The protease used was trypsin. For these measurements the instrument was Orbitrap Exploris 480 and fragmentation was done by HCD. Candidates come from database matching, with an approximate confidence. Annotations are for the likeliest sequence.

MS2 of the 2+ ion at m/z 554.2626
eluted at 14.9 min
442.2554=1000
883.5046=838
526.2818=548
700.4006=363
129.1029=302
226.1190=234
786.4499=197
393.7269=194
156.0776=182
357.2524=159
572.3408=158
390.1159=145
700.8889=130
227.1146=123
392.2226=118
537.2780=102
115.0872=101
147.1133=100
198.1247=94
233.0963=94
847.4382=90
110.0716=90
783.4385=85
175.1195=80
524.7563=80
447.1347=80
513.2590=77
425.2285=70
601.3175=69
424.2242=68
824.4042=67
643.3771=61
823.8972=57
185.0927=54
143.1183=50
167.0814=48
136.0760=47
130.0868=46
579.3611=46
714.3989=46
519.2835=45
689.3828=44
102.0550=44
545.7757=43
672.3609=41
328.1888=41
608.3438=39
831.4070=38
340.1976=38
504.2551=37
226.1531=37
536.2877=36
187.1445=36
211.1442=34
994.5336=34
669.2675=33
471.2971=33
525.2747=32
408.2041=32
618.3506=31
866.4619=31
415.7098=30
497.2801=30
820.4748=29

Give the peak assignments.
- y1 +K, 147.1133
- y3 +PL, 357.2524
- y4 +N, 471.2971
- y5 +T, 572.3408
- y6 +A, 643.3771
- y7 +G, 700.4006
- y8 +M(ox), 847.4382
- y8^2+, 424.2242
- y1-18, 129.1029
- y1-17, 130.0868
- y8-64, 783.4385
- y8-64^2+, 392.2226
- y8-17^2+, 415.7098
- b3-18, 390.1159
- b4-18, 447.1347
- a1, 102.0550
- a2, 233.0963

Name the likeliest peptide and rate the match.
EMM(ox)GATNPLK
Confidence: 0.99
Competing matches: -